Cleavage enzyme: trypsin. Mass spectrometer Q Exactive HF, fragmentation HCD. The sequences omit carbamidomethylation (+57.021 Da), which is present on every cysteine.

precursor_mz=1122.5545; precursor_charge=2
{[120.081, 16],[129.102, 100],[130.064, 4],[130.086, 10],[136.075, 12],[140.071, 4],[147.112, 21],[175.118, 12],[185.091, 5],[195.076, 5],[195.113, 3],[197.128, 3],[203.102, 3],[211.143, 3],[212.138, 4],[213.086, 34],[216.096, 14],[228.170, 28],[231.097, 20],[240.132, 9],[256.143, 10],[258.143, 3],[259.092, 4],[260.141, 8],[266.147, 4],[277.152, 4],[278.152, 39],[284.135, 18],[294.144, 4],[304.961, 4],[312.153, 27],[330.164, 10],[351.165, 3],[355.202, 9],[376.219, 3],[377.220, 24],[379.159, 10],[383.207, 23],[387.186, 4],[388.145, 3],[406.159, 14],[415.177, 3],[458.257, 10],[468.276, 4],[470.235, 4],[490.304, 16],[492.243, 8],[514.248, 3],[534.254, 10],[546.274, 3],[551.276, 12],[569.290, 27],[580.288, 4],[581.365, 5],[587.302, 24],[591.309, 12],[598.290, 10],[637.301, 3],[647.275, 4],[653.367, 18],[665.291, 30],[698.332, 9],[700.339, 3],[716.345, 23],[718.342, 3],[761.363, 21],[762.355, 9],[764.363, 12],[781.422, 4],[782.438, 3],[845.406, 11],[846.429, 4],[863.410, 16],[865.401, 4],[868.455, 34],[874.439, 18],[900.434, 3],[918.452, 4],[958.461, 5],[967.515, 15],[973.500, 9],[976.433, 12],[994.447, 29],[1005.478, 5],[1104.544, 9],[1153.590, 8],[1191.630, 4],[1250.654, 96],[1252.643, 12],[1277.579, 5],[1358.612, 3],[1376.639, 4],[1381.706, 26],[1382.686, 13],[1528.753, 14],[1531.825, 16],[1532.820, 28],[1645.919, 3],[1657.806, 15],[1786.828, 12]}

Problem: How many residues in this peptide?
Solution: A total of 18 residues.

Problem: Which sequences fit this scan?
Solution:
#1 ETVKEEFMPWVSQYLVMK 99%

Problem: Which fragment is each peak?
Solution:
m/z 147.112: y(1)
m/z 278.152: y(2)
m/z 377.220: y(3)
m/z 490.304: y(4)
m/z 653.367: y(5)
m/z 781.422: y(6)
m/z 868.455: y(7)
m/z 967.515: y(8)
m/z 1153.590: y(9)
m/z 1250.654: y(10)
m/z 1381.706: y(11)
m/z 1528.753: y(12)
m/z 1657.806: y(13)
m/z 1786.828: y(14)
m/z 231.097: b(2)
m/z 330.164: b(3)
m/z 458.257: b(4)
m/z 587.302: b(5)
m/z 716.345: b(6)
m/z 863.410: b(7)
m/z 994.447: b(8)
m/z 1277.579: b(10)
m/z 1376.639: b(11)
m/z 129.102: y(1)-H2O
m/z 130.086: y(1)-NH3
m/z 260.141: y(2)-H2O
m/z 213.086: b(2)-H2O
m/z 312.153: b(3)-H2O
m/z 569.290: b(5)-H2O
m/z 698.332: b(6)-H2O
m/z 845.406: b(7)-H2O
m/z 976.433: b(8)-H2O
m/z 203.102: a(2)
m/z 216.096: int SQ
m/z 228.170: int VK
m/z 240.132: int KE-H2O
m/z 256.143: int PW-CO
m/z 258.143: int KE
m/z 259.092: int EE
m/z 277.152: int YL
m/z 284.135: int PW
m/z 376.219: int YLV
m/z 379.159: int SQY
m/z 383.207: int PWV
m/z 387.186: int KEE
m/z 388.145: int EEF-H2O
m/z 406.159: int EEF
m/z 415.177: int MPW
m/z 470.235: int PWVS
m/z 492.243: int SQYL
m/z 514.248: int MPWV
m/z 534.254: int KEEF
m/z 598.290: int PWVSQ
m/z 120.081: Imm-F
m/z 136.075: Imm-Y

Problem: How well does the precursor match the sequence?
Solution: theoretical_mz=1122.5576; error=-2.8 ppm.

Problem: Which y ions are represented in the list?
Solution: y1, y2, y3, y4, y5, y6, y7, y8, y9, y10, y11, y12, y13 and y14.

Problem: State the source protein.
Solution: CCR4-NOT transcription complex subunit 1 (Cnot1, Q6ZQ08), residues 1119 to 1136.